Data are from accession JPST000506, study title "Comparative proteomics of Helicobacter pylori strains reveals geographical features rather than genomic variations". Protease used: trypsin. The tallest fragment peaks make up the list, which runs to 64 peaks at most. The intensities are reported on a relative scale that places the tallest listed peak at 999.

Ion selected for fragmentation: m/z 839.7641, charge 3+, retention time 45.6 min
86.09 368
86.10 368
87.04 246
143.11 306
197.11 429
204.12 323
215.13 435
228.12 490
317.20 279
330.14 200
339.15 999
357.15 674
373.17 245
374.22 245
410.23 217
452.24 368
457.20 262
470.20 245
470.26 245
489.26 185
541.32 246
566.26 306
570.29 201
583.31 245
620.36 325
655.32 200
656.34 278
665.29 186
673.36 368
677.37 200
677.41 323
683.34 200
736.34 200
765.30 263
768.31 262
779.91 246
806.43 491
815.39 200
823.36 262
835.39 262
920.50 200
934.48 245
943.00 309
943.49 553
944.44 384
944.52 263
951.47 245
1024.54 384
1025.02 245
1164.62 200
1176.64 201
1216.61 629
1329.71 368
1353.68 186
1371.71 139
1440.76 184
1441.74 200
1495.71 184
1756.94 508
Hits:
1. EINLYQSLLNLC(+57.02)LHE(+57.02)GFVGIK (prob. 0.15)
2. EINLYQSLLNLC(+57.02)LHEGFVGIK(+57.02) (prob. 0.10)
3. other (prob. 0.75)
The peaks do not settle the modification site.
Observed mass: 2516.270 Da
Annotated peaks for the first candidate:
m/z 620.36: y6
m/z 806.43: y7
m/z 943.49: y8
m/z 1216.61: y10
m/z 1329.71: y11
m/z 1756.94: y15
m/z 943.00: y16++
m/z 1024.54: y17++
m/z 470.26: b4
m/z 656.34: y11-H2O++
m/z 934.48: y16-NH3++
m/z 452.24: b4-H2O
m/z 944.44: b8-NH3
m/z 86.10: imm. L/I